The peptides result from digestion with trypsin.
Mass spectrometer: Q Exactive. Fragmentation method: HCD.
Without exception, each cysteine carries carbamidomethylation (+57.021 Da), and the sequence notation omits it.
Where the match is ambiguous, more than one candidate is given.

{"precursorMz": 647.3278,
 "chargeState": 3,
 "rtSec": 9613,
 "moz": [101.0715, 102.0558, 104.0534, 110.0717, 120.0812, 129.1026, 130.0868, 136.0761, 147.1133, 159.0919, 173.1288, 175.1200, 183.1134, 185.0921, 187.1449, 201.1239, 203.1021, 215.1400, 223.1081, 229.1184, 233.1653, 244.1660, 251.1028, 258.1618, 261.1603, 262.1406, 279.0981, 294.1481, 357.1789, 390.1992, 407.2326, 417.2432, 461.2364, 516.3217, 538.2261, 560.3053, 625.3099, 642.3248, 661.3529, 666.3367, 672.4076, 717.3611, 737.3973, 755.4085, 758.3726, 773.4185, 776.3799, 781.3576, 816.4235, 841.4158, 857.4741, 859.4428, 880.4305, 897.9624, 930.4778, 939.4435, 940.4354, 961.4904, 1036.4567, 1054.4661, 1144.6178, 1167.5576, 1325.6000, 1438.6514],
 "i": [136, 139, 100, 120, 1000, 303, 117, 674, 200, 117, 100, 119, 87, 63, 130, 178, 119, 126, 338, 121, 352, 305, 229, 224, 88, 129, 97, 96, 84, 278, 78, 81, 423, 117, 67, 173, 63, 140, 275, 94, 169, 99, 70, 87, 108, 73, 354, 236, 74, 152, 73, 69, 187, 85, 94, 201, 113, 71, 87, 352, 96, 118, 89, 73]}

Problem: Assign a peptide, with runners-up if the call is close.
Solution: WVTTATLLDYDTVAGADK
Confidence: 99%
Runners-up: nothing close

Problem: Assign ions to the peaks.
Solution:
* 129.1026 = y1-H2O
* 130.0868 = y1-NH3
* 136.0761 = immonium Y
* 147.1133 = y1
* 159.0919 = immonium W
* 258.1618 = a2
* 262.1406 = y2
* 390.1992 = y4
* 461.2364 = y5
* 560.3053 = y6
* 642.3248 = b6-H2O
* 661.3529 = y7
* 755.4085 = b7-H2O
* 758.3726 = y8-H2O
* 773.4185 = b7
* 776.3799 = y8
* 939.4435 = y9
* 1036.4567 = y10-H2O
* 1054.4661 = y10
* 1167.5576 = y11

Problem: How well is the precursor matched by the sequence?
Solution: m/z (calc) = 647.3264; error = +2.1 ppm.

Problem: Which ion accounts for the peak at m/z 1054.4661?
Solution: The identity of the m/z 1054.4661 peak is y10: the last 10 residues (DYDTVAGADK), charge 1+.

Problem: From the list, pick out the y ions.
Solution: y1, y2, y4, y5, y6, y7, y8, y9, y10 and y11.